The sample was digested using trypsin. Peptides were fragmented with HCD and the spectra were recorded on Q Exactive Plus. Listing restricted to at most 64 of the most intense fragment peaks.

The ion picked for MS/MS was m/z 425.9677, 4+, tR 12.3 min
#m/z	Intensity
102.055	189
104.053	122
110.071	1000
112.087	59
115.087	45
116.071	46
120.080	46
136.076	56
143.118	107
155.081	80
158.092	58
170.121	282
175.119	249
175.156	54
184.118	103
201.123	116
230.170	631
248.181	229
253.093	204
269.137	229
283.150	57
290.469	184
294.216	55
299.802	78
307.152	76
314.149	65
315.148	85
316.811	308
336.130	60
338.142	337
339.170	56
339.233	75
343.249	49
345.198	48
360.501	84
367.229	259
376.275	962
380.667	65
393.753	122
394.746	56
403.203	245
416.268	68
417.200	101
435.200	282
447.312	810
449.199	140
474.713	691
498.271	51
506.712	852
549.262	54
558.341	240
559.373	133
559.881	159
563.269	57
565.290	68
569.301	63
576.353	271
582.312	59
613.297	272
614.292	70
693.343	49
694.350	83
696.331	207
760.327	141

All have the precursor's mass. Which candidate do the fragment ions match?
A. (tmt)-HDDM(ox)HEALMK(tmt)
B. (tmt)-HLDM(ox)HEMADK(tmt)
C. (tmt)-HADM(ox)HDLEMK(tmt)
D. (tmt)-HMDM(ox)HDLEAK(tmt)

It is D, (tmt)-HMDM(ox)HDLEAK(tmt). Matched b and y ions by option: 3 for A, 3 for B, 3 for C and 14 for D.

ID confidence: 98%
Identified fragments: 102.055 -> E immonium, 104.053 -> M immonium, 110.071 -> H immonium, 184.118 -> b1++, 230.170 -> tag ion, 253.093 -> internal HD, 299.802 -> b5+++, 307.152 -> b3++, 338.142 -> b6+++, 339.233 -> a1, 367.229 -> b1, 376.275 -> y1, 380.667 -> b4++, 447.312 -> y2, 449.199 -> b5++, 498.271 -> b2, 506.712 -> b6++, 558.341 -> y3-H2O, 576.353 -> y3, 613.297 -> b3, 696.331 -> b4-CH4SO, 760.327 -> b4